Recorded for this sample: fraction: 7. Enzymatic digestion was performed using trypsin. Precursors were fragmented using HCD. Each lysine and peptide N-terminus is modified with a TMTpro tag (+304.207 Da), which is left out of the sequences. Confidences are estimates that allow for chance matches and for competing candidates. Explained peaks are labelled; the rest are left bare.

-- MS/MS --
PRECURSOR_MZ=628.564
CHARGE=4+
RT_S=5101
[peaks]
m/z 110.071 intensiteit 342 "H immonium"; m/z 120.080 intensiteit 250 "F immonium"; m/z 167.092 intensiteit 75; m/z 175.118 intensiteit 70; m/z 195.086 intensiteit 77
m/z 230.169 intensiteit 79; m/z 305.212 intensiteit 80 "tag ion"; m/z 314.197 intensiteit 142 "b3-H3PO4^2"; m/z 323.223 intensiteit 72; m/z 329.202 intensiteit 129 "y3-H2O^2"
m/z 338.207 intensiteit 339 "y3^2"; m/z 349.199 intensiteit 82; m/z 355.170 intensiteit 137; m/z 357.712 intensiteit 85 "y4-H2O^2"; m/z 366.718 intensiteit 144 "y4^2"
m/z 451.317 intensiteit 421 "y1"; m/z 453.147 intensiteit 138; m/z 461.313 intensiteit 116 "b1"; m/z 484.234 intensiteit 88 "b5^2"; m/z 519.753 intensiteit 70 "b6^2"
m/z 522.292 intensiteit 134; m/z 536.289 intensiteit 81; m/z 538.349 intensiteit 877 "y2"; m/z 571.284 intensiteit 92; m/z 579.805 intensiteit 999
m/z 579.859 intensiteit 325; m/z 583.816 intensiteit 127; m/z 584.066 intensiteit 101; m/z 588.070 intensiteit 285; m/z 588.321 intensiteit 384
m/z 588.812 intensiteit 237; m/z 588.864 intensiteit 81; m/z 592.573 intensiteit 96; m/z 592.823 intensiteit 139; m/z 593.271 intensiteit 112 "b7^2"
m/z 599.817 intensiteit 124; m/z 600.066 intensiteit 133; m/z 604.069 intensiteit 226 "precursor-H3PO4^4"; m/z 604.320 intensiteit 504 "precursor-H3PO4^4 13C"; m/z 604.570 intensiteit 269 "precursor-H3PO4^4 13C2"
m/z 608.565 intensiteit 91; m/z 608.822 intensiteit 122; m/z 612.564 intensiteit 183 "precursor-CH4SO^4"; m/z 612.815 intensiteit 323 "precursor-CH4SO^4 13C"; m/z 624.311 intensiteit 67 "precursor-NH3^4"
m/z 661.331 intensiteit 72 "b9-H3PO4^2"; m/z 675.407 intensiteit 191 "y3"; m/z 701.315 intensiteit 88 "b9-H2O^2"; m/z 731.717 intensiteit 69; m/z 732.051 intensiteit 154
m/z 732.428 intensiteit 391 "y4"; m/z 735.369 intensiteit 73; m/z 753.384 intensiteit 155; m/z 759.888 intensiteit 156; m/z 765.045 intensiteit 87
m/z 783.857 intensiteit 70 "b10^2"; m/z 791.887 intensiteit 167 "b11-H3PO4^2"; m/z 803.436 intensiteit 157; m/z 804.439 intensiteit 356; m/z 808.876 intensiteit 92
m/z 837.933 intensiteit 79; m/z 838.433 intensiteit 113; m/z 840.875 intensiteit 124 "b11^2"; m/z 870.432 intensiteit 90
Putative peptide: RPS[Phospho]QNAM[Oxidation]SFFNVGHSK, 98%
PTMs: phosphorylation on S3 and oxidation on M7 | Chemical formula: C94[13C]14H170N27[15N]4O33PS | Backbone bonds with an ion: 10 of 15 | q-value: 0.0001 | Precursor neutral mass: 2510.227 Da | Residues the ladder does not order: P2-N5, S8-F10